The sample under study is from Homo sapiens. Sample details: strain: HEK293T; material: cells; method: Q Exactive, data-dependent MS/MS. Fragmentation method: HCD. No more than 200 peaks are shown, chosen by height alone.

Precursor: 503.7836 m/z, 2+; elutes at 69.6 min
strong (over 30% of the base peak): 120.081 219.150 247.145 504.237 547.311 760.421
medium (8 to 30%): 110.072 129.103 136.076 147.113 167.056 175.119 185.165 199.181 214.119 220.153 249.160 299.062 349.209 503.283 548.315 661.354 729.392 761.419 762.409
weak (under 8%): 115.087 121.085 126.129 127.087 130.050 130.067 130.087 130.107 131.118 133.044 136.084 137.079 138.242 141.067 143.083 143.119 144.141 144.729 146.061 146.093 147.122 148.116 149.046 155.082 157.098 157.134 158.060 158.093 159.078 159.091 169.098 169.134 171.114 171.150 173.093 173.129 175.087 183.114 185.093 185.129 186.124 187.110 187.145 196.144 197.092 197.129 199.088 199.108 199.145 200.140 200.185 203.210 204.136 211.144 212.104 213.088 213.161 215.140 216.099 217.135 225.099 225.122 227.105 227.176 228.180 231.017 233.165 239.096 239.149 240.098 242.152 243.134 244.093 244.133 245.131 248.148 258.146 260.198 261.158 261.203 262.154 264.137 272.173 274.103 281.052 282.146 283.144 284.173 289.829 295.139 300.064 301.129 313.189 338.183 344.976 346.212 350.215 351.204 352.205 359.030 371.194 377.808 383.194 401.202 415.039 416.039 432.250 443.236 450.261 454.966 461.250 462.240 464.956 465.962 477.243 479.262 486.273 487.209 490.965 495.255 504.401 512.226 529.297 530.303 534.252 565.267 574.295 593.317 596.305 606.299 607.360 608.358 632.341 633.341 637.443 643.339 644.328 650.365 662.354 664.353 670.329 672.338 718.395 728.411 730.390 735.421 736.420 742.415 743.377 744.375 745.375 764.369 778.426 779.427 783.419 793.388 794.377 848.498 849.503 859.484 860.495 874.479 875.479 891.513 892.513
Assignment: FVVNPTTTK, probability 99%
Modified residues: none | Formula: C46H75N11O14 | Monoisotopic mass: 1005.5495 Da | Precursor mass error: +3.1 ppm | Protein match: Zinc finger protein 512 (ZNF512, Q96ME7)
Interpreted peaks: Imm-F at 120.081, Imm-F isotope at 121.085, y1-18 at 129.103, y1-17 at 130.087, y1 at 147.113, y1 isotope at 148.116, int. PT-28 at 171.114, int. VV-28 at 171.150, int. VN-28 at 186.124, int. PT at 199.108, int. VV at 199.145, int. NP at 212.104, int. VN at 214.119, a2 at 219.150, a2 isotope at 220.153, b2 at 247.145, b2 isotope at 248.148, int. VVN at 313.189, b3 at 346.212, y3 at 349.209, y3 isotope at 350.215, int. PTTT at 401.202, y4-18 at 432.250, b4-17 at 443.236, y4 at 450.261, y5-18 at 529.297, y5-18 isotope at 530.303, y5 at 547.311, y5 isotope at 548.315, y6-18 at 643.339, y6-17 at 644.328, y6 at 661.354, y6 isotope at 662.354, y7-18 at 742.415, y7 at 760.421, y7 isotope at 761.419, y8 at 859.484, y8 isotope at 860.495